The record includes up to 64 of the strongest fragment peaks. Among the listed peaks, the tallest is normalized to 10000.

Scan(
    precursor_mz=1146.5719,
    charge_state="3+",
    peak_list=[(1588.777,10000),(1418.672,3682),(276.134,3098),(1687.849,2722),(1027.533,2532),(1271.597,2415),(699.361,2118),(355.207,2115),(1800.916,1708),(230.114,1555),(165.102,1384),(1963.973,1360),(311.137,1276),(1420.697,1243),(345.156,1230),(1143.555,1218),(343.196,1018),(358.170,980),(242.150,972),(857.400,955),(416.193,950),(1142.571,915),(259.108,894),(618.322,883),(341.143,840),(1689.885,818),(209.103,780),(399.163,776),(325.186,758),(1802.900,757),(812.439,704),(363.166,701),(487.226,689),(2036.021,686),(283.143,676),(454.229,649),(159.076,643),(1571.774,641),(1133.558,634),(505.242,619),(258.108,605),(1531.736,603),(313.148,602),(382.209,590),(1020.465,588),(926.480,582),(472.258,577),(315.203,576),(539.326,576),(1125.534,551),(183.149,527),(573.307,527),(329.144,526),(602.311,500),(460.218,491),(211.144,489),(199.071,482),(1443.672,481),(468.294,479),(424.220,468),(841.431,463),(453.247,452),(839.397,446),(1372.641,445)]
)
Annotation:
y3	355.207
y4	468.294
y5	539.326
y6	699.361
y7	812.439
y8	926.480
y9	1027.533
y10	1142.571
y11	1271.597
y12	1418.672
y13	1531.736
y14	1588.777
y15	1687.849
y16	1800.916
y17	1963.973
b2	276.134
b3	363.166
b5	505.242
b6	618.322
y10-17	1125.534
y14-17	1571.774
b2-17	259.108
b3-18	345.156
b4-18	416.193
b5-18	487.226
SA internal	159.076
HA internal	209.103
SAA internal	230.114
LQ internal	242.150
QE internal	258.108
QEA-18 internal	311.137
QEA internal	329.144
SAAI internal	343.196
QSAA internal	358.170
Top hit: FQSAAIGALQEASEAYLVGLFEDTNLC(+57.02)AIHAK, toss-up; alternatively FQSAAIGALQEASEAYLVGLFEDTNLC(+57.02)ALHAK, toss-up
Precursor neutral mass: 3436.694 Da

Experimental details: Taxonomy: Cricetulus griseus. The study asks why mutant Chinese hamster ovary cells (CHO-MG) take up less polyamine and resist the polyamine synthesis inhibitor MGBG. Label-free membrane proteomics compared four biological replicates each of wild-type CHO and CHO-MG cells, alongside genome sequencing and knockdown or complementation of ATP13A3. Recorded for this sample: strain: CHO cells; material: cells; extract: membrane fraction. Digestion of the proteins employed trypsin. For these measurements the instrument was Q Exactive HF. The peak lists were processed by MaxQuant, which moves fragments of known charge to their 1+ m/z.